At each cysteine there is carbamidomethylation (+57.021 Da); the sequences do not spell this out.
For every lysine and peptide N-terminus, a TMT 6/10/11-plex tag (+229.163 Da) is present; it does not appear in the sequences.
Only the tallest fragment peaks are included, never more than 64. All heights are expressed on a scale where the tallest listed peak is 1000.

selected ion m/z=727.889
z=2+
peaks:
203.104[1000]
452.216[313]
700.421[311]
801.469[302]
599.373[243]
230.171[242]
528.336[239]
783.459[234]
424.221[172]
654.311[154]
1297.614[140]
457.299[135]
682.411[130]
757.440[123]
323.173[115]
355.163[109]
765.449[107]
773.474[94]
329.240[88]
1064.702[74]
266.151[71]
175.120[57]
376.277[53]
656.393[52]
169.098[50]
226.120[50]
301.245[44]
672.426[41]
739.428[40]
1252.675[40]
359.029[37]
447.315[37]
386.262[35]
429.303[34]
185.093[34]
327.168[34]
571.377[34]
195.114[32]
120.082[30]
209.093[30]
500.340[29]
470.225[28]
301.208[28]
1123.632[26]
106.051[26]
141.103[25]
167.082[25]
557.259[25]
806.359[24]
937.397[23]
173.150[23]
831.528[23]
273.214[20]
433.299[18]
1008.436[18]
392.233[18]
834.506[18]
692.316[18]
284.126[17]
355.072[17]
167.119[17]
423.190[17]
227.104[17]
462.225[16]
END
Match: VGAAATTPPAGEPS [very strong]
PTMs: only the fixed ones
Formula: C60[13C]4H104N15[15N]O22
Intensity explained: 77%
Bonds covered: 11 of 13
Observed mass: 1453.763 Da
Fragment matches: 106.05: y1; 141.10: int(PA-28); 167.12: int(PP-28); 169.10: int(PA); 185.09: y2-18; 195.11: int(PP); 203.10: y2; 209.09: int(EP-18); 226.12: int(PAG); 227.10: int(EP); 230.17: tag ion; 266.15: int(PPA); 284.13: int(GEP); 301.25: a1; 323.17: int(PPAG); 329.24: b1; 355.16: int(PAGE); 386.26: b2; 429.30: a3; 452.22: int(PPAGE); 457.30: b3; 500.34: a4; 528.34: b4; 557.26: y6; 571.38: a5; 599.37: b5; 654.31: y7; 672.43: a6; 682.41: b6-18; 700.42: b6; 773.47: a7; 783.46: b7-18; 801.47: b7; 1123.63: b11; 1252.68: b12

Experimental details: Origin (species): Cupriavidus necator H16. Recorded for this sample: strain: H16; material: cells. The enzyme used for digestion was trypsin. Instrument for these spectra: Q Exactive. Fragment m/z values are singly charged equivalents where a charge could be assigned, and as recorded otherwise.